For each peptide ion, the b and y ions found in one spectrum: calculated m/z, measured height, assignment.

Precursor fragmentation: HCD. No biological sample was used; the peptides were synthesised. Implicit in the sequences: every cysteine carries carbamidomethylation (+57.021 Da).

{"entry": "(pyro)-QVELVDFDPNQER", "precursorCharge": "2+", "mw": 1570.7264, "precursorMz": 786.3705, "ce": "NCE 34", "mass_to_charge": [175.119,211.108,304.162,340.150,432.220,453.234,546.263,552.303,643.316,758.343,905.411,1020.438,1119.506], "abundance": [10,13,3,42,1,25,2,4,100,14,14,43,14], "ann": ["y1","b2","y2","b3","y3","b4","y4","b5","y5","y6","y7","y8","y9"]}

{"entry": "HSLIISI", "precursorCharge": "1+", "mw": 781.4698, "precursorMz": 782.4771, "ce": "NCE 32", "mass_to_charge": [219.134,225.098,332.218,338.182,451.266,564.350,651.382], "abundance": [3,66,3,70,100,38,11], "ann": ["y2","b2","y3","b3","b4","b5","b6"]}

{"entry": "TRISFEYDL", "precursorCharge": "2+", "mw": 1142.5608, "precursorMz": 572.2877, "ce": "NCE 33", "mass_to_charge": [132.102,247.129,258.156,371.240,410.192,458.272,605.341,734.383,897.446,1012.473], "abundance": [27,26,5,3,2,9,19,100,27,57], "ann": ["y1","y2","b2","b3","y3","b4","b5","b6","b7","b8"]}

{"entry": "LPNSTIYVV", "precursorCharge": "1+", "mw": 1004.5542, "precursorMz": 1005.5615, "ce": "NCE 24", "mass_to_charge": [325.187,412.219,513.267,626.351,789.414,795.425,888.483,892.477], "abundance": [3,5,26,65,51,2,100,6], "ann": ["b3","b4","b5","b6","b7","y7","b8","y8"]}

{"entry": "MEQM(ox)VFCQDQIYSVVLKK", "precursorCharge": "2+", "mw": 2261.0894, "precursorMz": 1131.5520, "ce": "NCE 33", "mass_to_charge": [147.113,261.090,275.208,388.292,389.149,487.360,536.184,586.429,635.253,673.461,782.321,836.524,949.608,1077.667,1192.694,1320.752,1480.783,1627.851], "abundance": [8,28,52,47,100,66,78,24,33,37,10,47,7,23,25,12,27,26], "ann": ["y1","b2","y2","y3","b3","y4","b4","y5","b5","y6","b6","y7","y8","y9","y10","y11","y12","y13"]}

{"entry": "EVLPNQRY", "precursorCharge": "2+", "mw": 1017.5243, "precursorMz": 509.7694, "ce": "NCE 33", "mass_to_charge": [182.081,229.118,338.182,339.172,395.714,466.241,580.284,677.337,790.421], "abundance": [1,26,2,38,5,5,16,100,20], "ann": ["y1","b2","y2","y5²⁺","y6²⁺","y3","y4","y5","y6"]}